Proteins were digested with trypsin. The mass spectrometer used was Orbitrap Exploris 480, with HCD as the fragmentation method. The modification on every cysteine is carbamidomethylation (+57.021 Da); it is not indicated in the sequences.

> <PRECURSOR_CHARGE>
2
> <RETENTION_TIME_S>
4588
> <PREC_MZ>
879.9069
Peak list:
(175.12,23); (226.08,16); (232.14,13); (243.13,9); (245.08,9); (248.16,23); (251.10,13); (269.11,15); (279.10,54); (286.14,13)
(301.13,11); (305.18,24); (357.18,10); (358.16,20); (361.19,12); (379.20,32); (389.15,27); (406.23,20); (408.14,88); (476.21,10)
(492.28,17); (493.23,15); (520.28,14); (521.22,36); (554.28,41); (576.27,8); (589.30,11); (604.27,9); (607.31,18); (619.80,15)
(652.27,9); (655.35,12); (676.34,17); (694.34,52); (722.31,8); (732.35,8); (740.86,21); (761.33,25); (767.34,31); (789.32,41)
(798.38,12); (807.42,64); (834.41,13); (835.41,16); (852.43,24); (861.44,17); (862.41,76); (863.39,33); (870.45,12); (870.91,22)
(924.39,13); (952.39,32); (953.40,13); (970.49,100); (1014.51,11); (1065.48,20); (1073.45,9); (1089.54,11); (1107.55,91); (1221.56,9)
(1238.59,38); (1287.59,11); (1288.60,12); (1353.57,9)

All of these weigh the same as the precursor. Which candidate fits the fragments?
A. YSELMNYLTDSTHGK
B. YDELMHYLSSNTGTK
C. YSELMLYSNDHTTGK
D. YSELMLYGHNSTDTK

YDELMHYLSSNTGTK, candidate B.

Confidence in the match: 0.99
Fragment annotation:
* 248.16 = y2
* 305.18 = y3
* 406.23 = y4
* 607.31 = y6
* 694.34 = y7
* 807.42 = y8
* 970.49 = y9
* 1107.55 = y10
* 554.28 = y10++
* 1238.59 = y11
* 619.80 = y11++
* 676.34 = y12++
* 740.86 = y13++
* 798.38 = y14++
* 279.10 = b2
* 408.14 = b3
* 521.22 = b4
* 652.27 = b5
* 789.32 = b6
* 952.39 = b7
* 1065.48 = b8
* 1353.57 = b11
* 589.30 = y6-H2O
* 1089.54 = y10-H2O
* 1221.56 = y11-NH3
* 732.35 = y13-NH3++
* 251.10 = a2
* 493.23 = a4
* 761.33 = a6
* 924.39 = a7
* 870.91 = prec-H2O++
* 243.13 = internal-EL
* 245.08 = internal-DE
* 269.11 = internal-MH
* 301.13 = internal-HY
* 358.16 = internal-DEL